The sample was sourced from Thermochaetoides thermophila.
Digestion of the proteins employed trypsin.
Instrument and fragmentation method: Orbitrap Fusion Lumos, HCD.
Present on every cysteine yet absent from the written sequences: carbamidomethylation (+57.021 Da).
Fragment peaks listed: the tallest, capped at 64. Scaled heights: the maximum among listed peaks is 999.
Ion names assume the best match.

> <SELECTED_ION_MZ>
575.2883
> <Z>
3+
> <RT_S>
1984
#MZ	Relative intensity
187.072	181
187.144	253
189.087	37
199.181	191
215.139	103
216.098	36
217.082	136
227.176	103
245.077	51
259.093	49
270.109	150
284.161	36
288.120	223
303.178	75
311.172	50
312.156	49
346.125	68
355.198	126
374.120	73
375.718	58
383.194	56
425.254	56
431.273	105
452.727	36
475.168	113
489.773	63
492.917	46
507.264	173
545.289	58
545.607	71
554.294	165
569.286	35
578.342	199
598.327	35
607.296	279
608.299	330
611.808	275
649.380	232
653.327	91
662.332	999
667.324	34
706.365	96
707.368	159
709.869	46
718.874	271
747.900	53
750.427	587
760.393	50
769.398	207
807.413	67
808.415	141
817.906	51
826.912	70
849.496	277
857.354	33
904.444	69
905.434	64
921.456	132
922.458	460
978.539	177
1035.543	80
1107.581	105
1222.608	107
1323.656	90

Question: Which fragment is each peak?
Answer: {"303.178": "y2 +QR", "431.273": "y3 +K", "578.342": "y4 +F", "649.380": "y5 +A", "750.427": "y6 +T", "375.718": "y6(2+)", "849.496": "y7 +V", "425.254": "y7(2+)", "978.539": "y8 +E", "489.773": "y8(2+)", "1107.581": "y9 +E", "554.294": "y9(2+)", "1222.608": "y10 +D", "611.808": "y10(2+)", "1323.656": "y11 +T", "662.332": "y11(2+)", "718.874": "y12(2+) +L", "769.398": "y13(2+) +T", "826.912": "y14(2+) +D", "187.072": "b2 +AD", "288.120": "b3 +T", "545.289": "y9-H2O(2+)", "653.327": "y11-H2O(2+)", "709.869": "y12-H2O(2+)", "760.393": "y13-H2O(2+)", "817.906": "y14-H2O(2+)", "270.109": "b3-H2O", "383.194": "b4-H2O", "857.354": "b8-H2O", "569.286": "parent-H2O(3+)", "187.144": "internal TL-CO", "189.087": "internal DT-CO", "215.139": "internal TL", "217.082": "internal DT", "245.077": "internal DE", "259.093": "internal EE", "346.125": "internal TDE", "374.120": "internal DEE", "475.168": "internal TDEE"}

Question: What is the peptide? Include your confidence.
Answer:
1. ADTLTDEEVTAFKQR 99%
Likely co-fragmented peptide: ILNTVGFNNR/2 at m/z 574.32, with b2 227.176, y5 607.296, y6 706.365, y7 807.413, y8 921.456